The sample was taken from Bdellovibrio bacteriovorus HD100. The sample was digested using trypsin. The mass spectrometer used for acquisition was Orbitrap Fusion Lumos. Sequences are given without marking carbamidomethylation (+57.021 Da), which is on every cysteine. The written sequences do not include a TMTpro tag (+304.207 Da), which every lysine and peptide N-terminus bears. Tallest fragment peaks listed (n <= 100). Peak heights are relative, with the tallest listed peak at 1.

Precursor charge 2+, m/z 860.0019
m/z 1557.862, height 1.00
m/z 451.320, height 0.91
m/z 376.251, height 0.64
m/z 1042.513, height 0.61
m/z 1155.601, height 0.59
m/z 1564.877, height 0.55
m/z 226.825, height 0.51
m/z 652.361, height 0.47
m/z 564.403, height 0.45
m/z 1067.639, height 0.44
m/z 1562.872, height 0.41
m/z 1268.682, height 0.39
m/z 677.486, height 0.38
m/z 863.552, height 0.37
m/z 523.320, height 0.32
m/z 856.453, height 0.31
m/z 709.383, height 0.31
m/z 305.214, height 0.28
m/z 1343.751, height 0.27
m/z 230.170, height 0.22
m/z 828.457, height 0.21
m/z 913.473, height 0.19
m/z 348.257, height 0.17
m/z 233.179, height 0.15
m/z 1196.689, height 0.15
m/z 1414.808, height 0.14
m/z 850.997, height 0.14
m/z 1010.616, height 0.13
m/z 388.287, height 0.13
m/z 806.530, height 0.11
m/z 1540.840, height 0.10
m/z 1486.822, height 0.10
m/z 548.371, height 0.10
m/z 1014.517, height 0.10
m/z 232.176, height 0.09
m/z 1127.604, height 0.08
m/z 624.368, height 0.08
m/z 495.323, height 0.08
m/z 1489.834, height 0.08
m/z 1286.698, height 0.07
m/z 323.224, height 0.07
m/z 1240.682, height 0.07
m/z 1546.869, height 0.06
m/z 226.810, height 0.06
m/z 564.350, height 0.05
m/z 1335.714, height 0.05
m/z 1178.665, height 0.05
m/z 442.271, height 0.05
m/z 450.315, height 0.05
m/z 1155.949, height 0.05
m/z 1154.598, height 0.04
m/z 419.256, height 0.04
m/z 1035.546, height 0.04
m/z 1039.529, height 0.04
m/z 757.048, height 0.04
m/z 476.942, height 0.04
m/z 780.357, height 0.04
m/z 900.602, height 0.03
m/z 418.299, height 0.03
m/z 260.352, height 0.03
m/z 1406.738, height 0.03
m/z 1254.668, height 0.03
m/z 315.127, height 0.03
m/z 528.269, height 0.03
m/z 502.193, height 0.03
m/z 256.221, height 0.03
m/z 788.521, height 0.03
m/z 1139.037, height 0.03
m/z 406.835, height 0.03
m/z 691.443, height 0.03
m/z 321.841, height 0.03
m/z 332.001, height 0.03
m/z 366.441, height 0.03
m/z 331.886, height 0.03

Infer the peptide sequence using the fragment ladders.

The precursor, m/z 860.0019 with charge state 2+, has neutral mass 1717.989 Da.

y ions read from the C-terminal end; the starting point is water plus a proton (19.018):
y1 451.320: +432.302 = K(+304.21)
y2 564.403: +113.083 = L/I
y3 677.486: +113.083 = L/I
y4 806.530: +129.044 = E
y5 863.552: +57.022 = G
y6 1010.616: +147.064 = F
y7 1067.639: +57.023 = G
y8 1196.689: +129.050 = E
y9 1343.751: +147.062 = F
Gap from the last y ion to MH+: 375.25 = A with the terminal +304.21

b series, read from the N-terminus, beginning at a proton (1.007):
b1 376.251: +375.244 = A with the terminal +304.21
b2 523.320: +147.069 = F
b3 652.361: +129.041 = E
b4 709.383: +57.022 = G
b5 856.453: +147.070 = F
b6 913.473: +57.020 = G
b7 1042.513: +129.040 = E
b8 1155.601: +113.088 = L/I
b9 1268.682: +113.081 = L/I
End of the b ladder to MH+ - H2O: 432.30 = K(+304.21)

So the match is AFEGFGELLK, and its mass works out to 1717.990 Da. Note that the steps do not separate L from I.

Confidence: 99%
Marked peaks: 451.320 (y(1) +K); 564.403 (y(2) +L); 677.486 (y(3) +L); 806.530 (y(4) +E); 863.552 (y(5) +G); 1010.616 (y(6) +F); 1067.639 (y(7) +G); 1196.689 (y(8) +E); 1343.751 (y(9) +F); 376.251 (b(1) +A); 523.320 (b(2) +F); 652.361 (b(3) +E); 709.383 (b(4) +G); 856.453 (b(5) +F); 913.473 (b(6) +G); 1042.513 (b(7) +E); 1155.601 (b(8) +L); 1268.682 (b(9) +L); 788.521 (y(4)-H2O); 1178.665 (y(8)-H2O); 348.257 (a(1)); 495.323 (a(2)); 624.368 (a(3)); 828.457 (a(5)); 1014.517 (a(7)); 1127.604 (a(8)); 1240.682 (a(9)); 850.997 (precursor-H2O++); 305.214 (cleaved tag)